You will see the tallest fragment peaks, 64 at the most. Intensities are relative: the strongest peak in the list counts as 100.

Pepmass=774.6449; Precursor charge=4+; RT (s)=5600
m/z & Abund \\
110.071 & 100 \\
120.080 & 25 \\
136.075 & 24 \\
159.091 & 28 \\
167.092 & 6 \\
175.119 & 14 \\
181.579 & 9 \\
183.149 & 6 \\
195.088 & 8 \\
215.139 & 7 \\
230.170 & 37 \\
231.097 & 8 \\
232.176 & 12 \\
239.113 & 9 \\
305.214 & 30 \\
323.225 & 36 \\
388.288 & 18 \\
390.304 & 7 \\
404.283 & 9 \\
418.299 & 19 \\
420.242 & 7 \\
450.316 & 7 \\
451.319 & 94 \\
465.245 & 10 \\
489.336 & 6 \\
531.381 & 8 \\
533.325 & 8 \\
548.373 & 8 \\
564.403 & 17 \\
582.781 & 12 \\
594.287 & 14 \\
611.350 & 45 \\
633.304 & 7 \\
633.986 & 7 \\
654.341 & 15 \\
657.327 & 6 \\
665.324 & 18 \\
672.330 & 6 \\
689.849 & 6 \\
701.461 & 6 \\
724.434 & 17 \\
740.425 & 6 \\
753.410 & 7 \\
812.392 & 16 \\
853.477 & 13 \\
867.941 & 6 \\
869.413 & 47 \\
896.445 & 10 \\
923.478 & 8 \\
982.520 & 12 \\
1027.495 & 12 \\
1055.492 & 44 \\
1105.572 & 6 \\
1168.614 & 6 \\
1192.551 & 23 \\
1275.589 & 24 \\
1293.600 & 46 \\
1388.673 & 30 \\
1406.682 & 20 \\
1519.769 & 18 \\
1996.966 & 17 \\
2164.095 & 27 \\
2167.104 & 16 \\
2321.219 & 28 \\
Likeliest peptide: (+304.21)-C(+57.02)EAFGWHTIIVDGHSVEELC(+57.02)K(+304.21)
P(correct): 99%
Modified residues: a TMTpro tag on the N-terminus, carbamidomethylation on C1, carbamidomethylation on C20 and a TMTpro tag on K21 | Calculated mass: 3094.5502 Da | Precursor mass error: +0.1 ppm | Backbone bonds with an ion: 17 of 20 | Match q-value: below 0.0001 | Residues whose order the peaks leave open: V11-H14
Peaks accounted for: 110.071 (imm(H)), 120.080 (imm(F)), 159.091 (imm(W)), 167.092 (int GH-CO), 195.088 (int GH), 215.139 (int TI), 239.113 (int HT), 305.214 (intact tag), 451.319 (y1), 465.245 (b1), 594.287 (b2), 611.350 (y2), 665.324 (b3), 672.330 (b15^3), 724.434 (y3), 812.392 (b4), 853.477 (y4), 869.413 (b5), 982.520 (y5), 1027.495 (a6), 1055.492 (b6), 1105.572 (y16-NH3^2), 1168.614 (y7), 1192.551 (b7), 1275.589 (b8-H2O), 1293.600 (b8), 1388.673 (b9-H2O), 1406.682 (b9), 1519.769 (b10), 1996.966 (b15-H2O)

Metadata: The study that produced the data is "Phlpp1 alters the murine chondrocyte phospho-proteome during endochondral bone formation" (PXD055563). The material is from Mus musculus. Sample conditions: material: chondrocytes; extract: total protein (unenriched); fraction: 06. Proteins were cut into peptides with trypsin. The spectra were recorded on Orbitrap Fusion Lumos.